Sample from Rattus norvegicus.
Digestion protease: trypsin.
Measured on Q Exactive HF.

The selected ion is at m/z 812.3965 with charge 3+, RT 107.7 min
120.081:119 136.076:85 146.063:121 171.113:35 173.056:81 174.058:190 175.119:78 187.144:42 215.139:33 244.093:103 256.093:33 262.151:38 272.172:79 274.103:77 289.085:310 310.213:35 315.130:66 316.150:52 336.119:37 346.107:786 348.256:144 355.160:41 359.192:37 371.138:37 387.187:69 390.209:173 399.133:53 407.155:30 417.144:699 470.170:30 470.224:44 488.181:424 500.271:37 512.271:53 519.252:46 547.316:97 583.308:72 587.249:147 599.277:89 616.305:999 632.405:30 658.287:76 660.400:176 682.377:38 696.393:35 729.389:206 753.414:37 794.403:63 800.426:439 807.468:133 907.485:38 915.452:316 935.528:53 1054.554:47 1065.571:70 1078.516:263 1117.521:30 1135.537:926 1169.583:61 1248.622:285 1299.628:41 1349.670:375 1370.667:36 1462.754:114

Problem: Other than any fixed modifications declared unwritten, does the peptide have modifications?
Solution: Yes, the peptide is modified: acetylation on the N-terminus.

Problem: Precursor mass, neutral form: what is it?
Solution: 2434.168 Da, from (m/z − 1.00728) × 3.

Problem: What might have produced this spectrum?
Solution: (ac)-MDGAAVASDLLTLGYDALPEGASR
Reliability: 99%

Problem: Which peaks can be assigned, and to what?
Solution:
ion	m/z
y1	175.119
y2	262.151
y4	390.209
y5	519.252
y6	616.305
y7	729.389
y8	800.426
y9	915.452
y10	1078.516
y11	1135.537
y12	1248.622
y13	1349.670
y14	1462.754
b1	174.058
b2	289.085
b3	346.107
b4	417.144
b5	488.181
b6	587.249
b7	658.287
y6-NH3	599.277
y11-H2O	1117.521
b4-H2O	399.133
b5-H2O	470.170
a1	146.063
AV internal	171.113
DG internal	173.056
LT-CO internal	187.144
LT internal	215.139
DGA internal	244.093
ASD-H2O internal	256.093
ASD internal	274.103
DGAA internal	315.130
SDL internal	316.150
GYD internal	336.119
PEGA internal	355.160
ASDL internal	387.187
GYDA internal	407.155
Y immonium	136.076

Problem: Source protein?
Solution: Family with sequence similarity 98, member C (Fam98c, F1LQ27), residues 1 to 24.

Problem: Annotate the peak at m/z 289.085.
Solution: It is b2 at m/z 289.085: the first 2 residues (MD), charge 1+.